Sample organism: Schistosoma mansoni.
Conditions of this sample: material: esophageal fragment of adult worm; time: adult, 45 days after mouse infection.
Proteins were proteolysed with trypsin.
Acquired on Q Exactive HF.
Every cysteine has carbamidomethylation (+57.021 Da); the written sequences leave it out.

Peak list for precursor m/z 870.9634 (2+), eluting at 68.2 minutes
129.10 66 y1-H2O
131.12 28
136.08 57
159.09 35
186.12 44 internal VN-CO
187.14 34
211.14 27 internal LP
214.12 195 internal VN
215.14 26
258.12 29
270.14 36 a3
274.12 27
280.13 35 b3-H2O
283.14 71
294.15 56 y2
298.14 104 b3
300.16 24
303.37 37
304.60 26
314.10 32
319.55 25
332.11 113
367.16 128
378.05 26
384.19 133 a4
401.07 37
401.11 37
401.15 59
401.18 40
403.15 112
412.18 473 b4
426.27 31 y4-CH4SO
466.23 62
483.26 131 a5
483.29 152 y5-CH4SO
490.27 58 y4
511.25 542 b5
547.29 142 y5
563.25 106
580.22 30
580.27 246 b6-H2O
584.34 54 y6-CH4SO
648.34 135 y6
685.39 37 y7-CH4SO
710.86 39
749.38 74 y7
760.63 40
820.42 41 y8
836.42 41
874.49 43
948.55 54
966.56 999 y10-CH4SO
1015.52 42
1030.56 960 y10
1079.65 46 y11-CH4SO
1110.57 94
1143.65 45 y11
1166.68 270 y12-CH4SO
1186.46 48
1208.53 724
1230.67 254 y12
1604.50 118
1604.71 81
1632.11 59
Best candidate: (-17.03)-QSVNVSLPLATTGPVM(+15.99)K (confident, 99%)
Elemental formula: C76H129N19O25S
Calculated monoisotopic mass: 1739.9128 Da
Intensity explained: 68%
From protein: AP complex subunit beta (A0A3Q0KED0)
Taxon: Schistosoma mansoni
Residues whose order the peaks leave open: Q1-V3, P8-L9, P14-V15, M16-K17